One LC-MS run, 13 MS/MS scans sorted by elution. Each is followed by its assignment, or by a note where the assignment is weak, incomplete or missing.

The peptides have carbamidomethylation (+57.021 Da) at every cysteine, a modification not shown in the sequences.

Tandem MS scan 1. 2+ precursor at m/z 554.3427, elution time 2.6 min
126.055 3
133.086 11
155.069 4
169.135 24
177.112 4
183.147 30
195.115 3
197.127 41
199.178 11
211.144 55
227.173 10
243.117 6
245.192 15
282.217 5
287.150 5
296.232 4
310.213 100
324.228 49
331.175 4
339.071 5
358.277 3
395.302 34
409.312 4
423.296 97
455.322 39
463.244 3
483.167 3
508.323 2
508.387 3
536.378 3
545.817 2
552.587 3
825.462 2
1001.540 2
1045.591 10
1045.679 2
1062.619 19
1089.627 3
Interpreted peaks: -
Top candidate: unidentified

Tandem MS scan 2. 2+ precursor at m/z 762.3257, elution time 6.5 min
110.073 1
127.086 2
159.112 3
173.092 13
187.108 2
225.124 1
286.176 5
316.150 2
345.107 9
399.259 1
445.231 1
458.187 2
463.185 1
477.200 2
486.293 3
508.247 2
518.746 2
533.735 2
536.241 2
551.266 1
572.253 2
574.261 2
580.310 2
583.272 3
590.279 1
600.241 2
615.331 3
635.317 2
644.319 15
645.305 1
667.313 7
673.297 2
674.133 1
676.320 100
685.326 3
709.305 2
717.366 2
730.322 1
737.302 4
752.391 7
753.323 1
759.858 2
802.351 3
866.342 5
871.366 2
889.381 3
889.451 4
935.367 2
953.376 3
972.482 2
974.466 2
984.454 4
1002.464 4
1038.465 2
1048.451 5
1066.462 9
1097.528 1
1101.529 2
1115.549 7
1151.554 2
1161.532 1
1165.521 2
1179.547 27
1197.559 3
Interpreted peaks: -
Top candidate: unassigned

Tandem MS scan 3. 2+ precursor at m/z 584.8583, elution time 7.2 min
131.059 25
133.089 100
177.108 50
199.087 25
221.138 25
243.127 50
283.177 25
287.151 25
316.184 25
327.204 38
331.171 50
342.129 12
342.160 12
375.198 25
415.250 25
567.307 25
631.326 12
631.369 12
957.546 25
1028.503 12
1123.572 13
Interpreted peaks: -
Top candidate: none found

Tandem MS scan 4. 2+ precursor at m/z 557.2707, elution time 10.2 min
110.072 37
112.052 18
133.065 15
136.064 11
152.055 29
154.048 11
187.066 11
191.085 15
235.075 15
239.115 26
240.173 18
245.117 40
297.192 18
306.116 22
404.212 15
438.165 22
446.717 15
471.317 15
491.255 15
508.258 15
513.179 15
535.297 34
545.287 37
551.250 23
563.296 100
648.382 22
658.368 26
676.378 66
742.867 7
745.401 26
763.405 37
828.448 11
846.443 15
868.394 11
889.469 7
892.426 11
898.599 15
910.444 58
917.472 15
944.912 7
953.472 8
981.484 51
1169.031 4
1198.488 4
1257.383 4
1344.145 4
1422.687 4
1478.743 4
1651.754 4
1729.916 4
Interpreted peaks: -
Top candidate: no peptide assigned

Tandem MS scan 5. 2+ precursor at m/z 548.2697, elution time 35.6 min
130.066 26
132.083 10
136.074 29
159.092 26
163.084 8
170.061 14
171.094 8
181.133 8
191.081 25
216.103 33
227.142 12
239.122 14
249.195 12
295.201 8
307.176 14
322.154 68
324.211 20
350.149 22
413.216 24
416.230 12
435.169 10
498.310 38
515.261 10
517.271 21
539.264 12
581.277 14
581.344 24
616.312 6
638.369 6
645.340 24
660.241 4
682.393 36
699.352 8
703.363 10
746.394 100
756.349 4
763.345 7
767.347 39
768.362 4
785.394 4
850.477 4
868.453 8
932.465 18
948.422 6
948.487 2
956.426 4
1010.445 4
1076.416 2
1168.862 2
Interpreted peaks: -
Top candidate: no peptide assigned

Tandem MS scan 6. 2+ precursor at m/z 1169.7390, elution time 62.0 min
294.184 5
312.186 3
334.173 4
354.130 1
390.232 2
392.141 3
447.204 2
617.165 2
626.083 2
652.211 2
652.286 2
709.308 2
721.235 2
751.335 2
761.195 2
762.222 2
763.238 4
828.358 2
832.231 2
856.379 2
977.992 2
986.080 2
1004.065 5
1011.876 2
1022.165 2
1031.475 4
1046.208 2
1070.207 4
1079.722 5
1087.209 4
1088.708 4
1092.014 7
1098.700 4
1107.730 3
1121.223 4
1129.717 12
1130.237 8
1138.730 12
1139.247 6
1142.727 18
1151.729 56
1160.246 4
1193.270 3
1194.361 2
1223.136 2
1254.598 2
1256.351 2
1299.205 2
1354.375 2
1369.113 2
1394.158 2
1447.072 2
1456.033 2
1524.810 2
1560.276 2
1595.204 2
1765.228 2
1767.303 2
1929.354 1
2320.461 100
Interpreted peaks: -
Top candidate: none found

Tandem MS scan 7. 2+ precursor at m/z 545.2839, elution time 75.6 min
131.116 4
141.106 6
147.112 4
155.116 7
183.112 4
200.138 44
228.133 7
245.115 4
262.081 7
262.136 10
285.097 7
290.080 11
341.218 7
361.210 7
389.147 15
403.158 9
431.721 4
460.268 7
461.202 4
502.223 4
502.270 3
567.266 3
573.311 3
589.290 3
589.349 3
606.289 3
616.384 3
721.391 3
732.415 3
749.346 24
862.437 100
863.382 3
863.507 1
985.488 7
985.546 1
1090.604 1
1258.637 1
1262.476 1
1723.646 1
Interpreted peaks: 147.112 [y1], 200.138 [a2], 228.133 [b2], 245.115 [y2-NH3], 262.136 [y2], 290.080 [internal-CE], 341.218 [b3], 361.210 [y3], 389.147 [internal-CEV], 431.721 [y7++], 460.268 [y4], 749.346 [y6], 862.437 [y7]
Top candidate: NILCEVVDK (90%)

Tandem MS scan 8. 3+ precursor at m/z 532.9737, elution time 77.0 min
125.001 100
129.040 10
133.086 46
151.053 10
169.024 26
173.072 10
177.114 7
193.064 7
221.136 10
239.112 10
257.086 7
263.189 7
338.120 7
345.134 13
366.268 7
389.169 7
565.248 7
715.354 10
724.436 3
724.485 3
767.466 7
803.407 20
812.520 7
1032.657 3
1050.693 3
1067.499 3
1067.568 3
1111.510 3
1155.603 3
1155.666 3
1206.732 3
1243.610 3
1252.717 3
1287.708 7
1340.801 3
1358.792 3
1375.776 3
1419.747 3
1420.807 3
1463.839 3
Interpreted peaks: -
Top candidate: none found

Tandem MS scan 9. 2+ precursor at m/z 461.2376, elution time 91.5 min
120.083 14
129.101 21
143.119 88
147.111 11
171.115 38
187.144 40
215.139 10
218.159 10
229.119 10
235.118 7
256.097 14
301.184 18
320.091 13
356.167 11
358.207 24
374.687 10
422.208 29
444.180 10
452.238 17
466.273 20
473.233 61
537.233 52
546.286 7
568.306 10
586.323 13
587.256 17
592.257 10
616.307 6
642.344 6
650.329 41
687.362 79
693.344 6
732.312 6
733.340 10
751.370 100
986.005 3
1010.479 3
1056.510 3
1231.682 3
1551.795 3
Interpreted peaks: 143.119 [a2], 147.111 [y1], 171.115 [b2], 187.144 [internal-TL-CO], 215.139 [internal-TL], 229.119 [internal-LD], 320.091 [internal-DGM[+15.9949]], 358.207 [y4-CH4SO], 422.208 [y4], 452.238 [parent-H2O++], 473.233 [y5-CH4SO], 537.233 [y5], 586.323 [y6-CH4SO], 650.329 [y6], 751.370 [y7]
Top candidate: AVTLDGM[+15.9949]AK (80%)

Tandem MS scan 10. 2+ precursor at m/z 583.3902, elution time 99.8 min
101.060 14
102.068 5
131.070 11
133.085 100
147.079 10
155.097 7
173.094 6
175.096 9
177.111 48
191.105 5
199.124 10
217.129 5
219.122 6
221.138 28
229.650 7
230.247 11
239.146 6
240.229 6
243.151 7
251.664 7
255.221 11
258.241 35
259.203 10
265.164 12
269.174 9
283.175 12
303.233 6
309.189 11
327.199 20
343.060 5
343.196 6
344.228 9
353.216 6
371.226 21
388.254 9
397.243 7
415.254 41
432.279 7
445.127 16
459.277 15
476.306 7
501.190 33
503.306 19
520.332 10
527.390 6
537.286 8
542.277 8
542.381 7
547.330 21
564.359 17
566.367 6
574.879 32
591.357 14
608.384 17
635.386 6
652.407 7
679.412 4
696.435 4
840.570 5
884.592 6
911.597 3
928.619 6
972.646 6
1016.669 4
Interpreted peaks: -
Top candidate: unassigned

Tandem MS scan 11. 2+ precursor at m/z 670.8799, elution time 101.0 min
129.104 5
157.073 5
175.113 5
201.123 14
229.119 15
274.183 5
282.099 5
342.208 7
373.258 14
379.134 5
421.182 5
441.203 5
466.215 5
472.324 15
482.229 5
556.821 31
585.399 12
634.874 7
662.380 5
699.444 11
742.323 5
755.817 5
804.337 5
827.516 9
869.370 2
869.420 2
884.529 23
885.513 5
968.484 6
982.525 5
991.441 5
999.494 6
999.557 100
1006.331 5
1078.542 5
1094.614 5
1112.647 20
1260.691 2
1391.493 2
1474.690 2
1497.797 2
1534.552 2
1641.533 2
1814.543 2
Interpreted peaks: -
Top candidate: unidentified

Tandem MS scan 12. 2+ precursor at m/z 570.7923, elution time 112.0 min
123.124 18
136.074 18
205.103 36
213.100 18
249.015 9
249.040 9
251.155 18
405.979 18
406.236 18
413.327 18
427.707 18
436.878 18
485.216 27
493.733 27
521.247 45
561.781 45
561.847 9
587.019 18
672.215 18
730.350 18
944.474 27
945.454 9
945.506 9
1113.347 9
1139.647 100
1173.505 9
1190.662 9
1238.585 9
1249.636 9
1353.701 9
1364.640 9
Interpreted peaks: -
Top candidate: not identified

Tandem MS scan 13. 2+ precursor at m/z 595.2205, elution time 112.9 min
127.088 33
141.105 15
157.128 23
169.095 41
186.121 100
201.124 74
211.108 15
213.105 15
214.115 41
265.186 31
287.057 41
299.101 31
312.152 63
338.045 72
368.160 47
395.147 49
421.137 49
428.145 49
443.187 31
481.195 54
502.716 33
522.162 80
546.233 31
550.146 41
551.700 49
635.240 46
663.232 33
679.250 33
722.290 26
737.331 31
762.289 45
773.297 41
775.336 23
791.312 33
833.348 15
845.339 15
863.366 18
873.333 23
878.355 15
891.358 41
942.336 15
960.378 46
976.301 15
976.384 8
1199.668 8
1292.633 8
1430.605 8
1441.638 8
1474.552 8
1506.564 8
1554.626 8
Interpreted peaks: -
Top candidate: not identified

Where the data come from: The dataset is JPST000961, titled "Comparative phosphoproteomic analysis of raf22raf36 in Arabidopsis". The sample under study is from Arabidopsis thaliana. The study examines how the Raf-like kinases Raf36 and Raf22, which act downstream of SnRK2 kinases, shape abscisic acid (ABA) signalling in Arabidopsis. Phosphoproteomes of wild-type and raf22raf36-1 double mutant plants were compared to find proteins phosphorylated downstream of these kinases. Digested with trypsin. Instrument used: TripleTOF 5600.